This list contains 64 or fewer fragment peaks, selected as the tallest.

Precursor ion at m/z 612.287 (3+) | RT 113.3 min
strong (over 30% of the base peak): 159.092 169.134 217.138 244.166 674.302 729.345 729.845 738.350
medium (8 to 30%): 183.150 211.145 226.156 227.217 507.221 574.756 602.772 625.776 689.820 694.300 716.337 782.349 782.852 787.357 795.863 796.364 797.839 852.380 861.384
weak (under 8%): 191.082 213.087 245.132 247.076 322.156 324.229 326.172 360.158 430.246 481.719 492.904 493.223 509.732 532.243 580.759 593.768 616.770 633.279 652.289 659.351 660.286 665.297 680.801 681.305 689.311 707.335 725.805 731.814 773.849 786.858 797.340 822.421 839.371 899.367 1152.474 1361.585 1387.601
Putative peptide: LMDPLLYEYAGTWPK + a calcium ion in place of two protons (+37.947 Da) (site open)
Confidence in the match: 0.90
Neutral mass: 1833.839 Da
Explained peaks:
m/z 244.166: y2
m/z 430.246: y3
m/z 659.351: y6
m/z 822.421: y7
m/z 1152.474: y9
m/z 633.279: y10^2+
m/z 689.820: y11^2+
m/z 738.350: y12^2+
m/z 795.863: y13^2+
m/z 861.384: y14^2+
m/z 245.132: b2
m/z 360.158: b3
m/z 226.156: y2-H2O
m/z 681.305: y11-NH3^2+
m/z 729.345: y12-H2O^2+
m/z 786.858: y13-H2O^2+
m/z 787.357: y13-NH3^2+
m/z 852.380: y14-H2O^2+
m/z 1387.601: b12-H2O
m/z 217.138: a2
m/z 183.150: int(PL-CO)
m/z 211.145: int(PL)
m/z 213.087: int(DP)
m/z 247.076: int(MD)
m/z 324.229: int(PLL)
m/z 326.172: int(DPL)
m/z 159.092: immonium W
m/z 729.845: y12-H2O^2+ 13C
m/z 796.364: y13^2+ 13C

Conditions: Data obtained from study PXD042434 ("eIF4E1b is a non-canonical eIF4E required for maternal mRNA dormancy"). The sample analysed here came from Danio rerio. Protease: trypsin. Method used for fragmentation: HCD.